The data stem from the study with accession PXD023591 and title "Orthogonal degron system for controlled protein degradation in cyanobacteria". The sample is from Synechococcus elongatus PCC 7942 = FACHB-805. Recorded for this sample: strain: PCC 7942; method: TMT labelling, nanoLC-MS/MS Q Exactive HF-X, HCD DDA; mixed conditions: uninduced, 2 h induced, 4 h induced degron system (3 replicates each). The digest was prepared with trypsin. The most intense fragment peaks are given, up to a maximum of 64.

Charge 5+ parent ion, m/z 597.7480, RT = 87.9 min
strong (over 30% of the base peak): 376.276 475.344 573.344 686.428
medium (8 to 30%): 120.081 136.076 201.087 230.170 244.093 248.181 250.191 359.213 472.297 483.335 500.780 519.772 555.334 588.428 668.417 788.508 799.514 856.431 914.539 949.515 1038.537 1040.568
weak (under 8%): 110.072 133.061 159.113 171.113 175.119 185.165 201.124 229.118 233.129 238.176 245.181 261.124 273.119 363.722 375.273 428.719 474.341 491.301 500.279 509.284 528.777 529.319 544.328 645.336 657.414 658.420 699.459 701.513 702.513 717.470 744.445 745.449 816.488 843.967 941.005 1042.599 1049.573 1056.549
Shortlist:
1. [TMT6plex]-ELTLLDQPYIRDPNISVAELVK[TMT6plex] - very high
Mods: a TMT 6/10/11-plex tag on the N-terminus and a TMT 6/10/11-plex tag on K22; Precursor error: +1.2 ppm; Backbone bonds with an ion: 15 of 21; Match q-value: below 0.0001; Precursor neutral mass: 2983.704 Da; Order not shown by the fragments: P8-D12, P13-N14, I15-S16
Peak identities: 136.076: Imm-Y | 171.113: VA internal | 201.087: AE internal | 201.124: IS internal | 229.118: LD internal | 230.170: intact tag | 233.129: PY-CO internal | 238.176: y2²⁺ | 244.093: DQ internal | 261.124: PY internal | 359.213: b1 | 376.276: y1 | 472.297: b2 | 475.344: y2 | 555.334: b3-H2O | 573.344: b3 | 588.428: y3 | 645.336: PYIRD internal | 668.417: b4-H2O | 686.428: b4 | 699.459: y4-H2O | 717.470: y4 | 788.508: y5 | 799.514: b5 | 843.967: b12²⁺ | 914.539: b6 | 941.005: b14-NH3²⁺ | 949.515: b14²⁺ | 1040.568: b16-H2O²⁺ | 1042.599: b7 | 1049.573: b16²⁺
Probable second peptide in the scan: [TMT6plex]-AAATISANSALIVK[TMT6plex]/3 at m/z 596.71, with 544.328: b4 | 657.414: b5 | 701.513: y4 | 744.445: b6